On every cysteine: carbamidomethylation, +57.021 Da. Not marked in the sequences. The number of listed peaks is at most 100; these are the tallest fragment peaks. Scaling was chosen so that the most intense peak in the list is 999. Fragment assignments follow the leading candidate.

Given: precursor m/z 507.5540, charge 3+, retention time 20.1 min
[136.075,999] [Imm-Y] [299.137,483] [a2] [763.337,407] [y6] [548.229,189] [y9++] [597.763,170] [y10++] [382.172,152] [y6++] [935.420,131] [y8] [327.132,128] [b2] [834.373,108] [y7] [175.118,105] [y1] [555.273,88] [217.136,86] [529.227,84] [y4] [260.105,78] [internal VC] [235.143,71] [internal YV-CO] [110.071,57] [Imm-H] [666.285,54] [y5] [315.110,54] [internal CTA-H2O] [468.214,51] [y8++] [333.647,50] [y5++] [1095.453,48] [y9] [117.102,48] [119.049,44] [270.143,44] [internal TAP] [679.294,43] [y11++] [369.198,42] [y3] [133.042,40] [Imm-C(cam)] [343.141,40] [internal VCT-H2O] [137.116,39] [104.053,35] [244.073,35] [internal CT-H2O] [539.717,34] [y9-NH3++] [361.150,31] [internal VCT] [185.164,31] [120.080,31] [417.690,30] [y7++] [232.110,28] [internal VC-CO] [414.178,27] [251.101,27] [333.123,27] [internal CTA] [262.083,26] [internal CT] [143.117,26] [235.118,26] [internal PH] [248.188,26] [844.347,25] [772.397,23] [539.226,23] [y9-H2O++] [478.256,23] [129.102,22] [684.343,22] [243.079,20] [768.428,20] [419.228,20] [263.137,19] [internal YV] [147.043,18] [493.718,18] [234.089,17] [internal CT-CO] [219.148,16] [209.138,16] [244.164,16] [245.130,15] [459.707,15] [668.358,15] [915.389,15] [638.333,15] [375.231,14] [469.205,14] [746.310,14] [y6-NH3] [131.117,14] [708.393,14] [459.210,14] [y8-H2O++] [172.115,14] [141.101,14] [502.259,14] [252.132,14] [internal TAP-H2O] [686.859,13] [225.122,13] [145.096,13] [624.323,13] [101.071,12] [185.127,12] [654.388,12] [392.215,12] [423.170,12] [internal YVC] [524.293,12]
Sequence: YYVCTAPHCGHR
ID confidence: firm, 99%
Other candidates: none close
Modified residues: only the fixed ones
Chemical formula: C65H93N21O18S2
Calculated mass: 1519.6449 Da
Share of listed intensity explained: 79%
Cleavages seen: 10 of 11
Neutral mass: 1519.640 Da

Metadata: Taxonomy: Homo sapiens. Recorded for this sample: extract: whole proteome; method: triplex SILAC (light/medium/heavy), basic reversed-phase fractionation, Q Exactive; silac mix: light lenalidomide 1 uM, medium lenalidomide 10 uM, heavy DMSO; fraction: 23. For these spectra the fragmentation method was HCD.